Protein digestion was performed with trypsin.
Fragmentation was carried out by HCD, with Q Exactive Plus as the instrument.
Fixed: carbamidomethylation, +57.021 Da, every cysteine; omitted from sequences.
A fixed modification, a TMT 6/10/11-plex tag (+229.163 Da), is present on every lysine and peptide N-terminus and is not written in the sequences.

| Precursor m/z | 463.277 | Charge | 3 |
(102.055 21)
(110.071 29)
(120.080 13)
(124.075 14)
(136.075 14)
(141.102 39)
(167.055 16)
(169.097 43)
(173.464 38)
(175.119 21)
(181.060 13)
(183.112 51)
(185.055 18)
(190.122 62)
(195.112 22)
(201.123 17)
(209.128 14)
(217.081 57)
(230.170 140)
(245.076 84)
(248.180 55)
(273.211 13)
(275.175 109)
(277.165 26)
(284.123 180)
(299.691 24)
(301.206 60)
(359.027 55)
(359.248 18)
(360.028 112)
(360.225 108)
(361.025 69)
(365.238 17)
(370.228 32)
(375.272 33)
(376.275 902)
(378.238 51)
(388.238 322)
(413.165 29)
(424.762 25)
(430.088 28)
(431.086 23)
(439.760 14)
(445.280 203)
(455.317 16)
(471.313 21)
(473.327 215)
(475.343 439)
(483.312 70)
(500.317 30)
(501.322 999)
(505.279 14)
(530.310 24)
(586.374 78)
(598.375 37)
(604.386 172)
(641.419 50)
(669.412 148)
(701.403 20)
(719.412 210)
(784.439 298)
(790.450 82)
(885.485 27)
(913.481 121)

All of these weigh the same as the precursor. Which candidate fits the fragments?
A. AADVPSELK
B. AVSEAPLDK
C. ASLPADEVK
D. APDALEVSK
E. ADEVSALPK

Choose C, ASLPADEVK.

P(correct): 0.99
Ion assignments: b3 501.322, y1 376.275, y2 475.343, b2 388.238, b6 784.439, a3 473.327, y4 719.412, int(PAD) 284.123, y3 604.386, b5 669.412, tag ion 230.170, b7 913.481, int(DE) 245.076, y5 790.450, y3-H2O 586.374, b3-H2O 483.312, b1 301.206, int(DE-CO) 217.081, int(SL-H2O) 183.112, a5 641.419, int(PA) 169.097, int(PA-CO) 141.102, b4 598.375, b2-H2O 370.228, int(PADE) 413.165, a7 885.485, immonium E 102.055, y4-H2O 701.403, y1-NH3 359.248, int(SL) 201.123, a1 273.211